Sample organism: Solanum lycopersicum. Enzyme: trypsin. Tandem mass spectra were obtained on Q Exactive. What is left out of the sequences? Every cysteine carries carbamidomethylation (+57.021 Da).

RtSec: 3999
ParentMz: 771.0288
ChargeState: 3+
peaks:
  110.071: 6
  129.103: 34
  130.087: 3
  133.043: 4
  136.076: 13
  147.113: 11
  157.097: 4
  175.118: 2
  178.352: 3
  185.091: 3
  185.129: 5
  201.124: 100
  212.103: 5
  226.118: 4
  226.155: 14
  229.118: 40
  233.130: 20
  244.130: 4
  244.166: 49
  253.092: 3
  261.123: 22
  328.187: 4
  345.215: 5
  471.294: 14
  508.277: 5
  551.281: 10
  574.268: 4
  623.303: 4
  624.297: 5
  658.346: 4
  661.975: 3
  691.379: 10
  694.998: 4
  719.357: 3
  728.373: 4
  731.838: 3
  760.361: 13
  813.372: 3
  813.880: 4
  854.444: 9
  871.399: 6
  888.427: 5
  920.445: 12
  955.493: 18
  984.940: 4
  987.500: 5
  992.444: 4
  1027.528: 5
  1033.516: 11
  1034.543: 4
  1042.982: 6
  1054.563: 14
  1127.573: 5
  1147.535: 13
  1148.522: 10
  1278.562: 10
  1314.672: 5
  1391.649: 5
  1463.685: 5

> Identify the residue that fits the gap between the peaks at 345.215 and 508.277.
The gap equals 163.062 and corresponds to tyrosine (Y), which has a residue mass of 163.063.

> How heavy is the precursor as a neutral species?
Result 2310.065 Da; calc: (m/z − 1.00728) × 3.

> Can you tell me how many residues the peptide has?
The peptide is 19 residues long.

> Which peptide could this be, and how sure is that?
1. DIVDDKYALMCVQHDYTPK (0.99)

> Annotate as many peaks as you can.
147.113 y1, 244.166 y2, 345.215 y3, 508.277 y4, 623.303 y5, 760.361 y6, 888.427 y7, 987.500 y8, 1147.535 y9, 574.268 y9^2, 1278.562 y10, 1391.649 y11, 731.838 y12^2, 813.372 y13^2, 992.444 y16^2, 694.998 y17^3, 229.118 b2, 328.187 b3, 920.445 b8, 1033.516 b9, 129.103 y1-18, 130.087 y1-17, 226.155 y2-18, 871.399 y7-17, 201.124 a2, 185.129 internal AL, 244.130 internal DK, 253.092 internal HD, 110.071 Imm-H, 133.043 Imm-C(cam), 136.076 Imm-Y, 813.880 y13^2 13C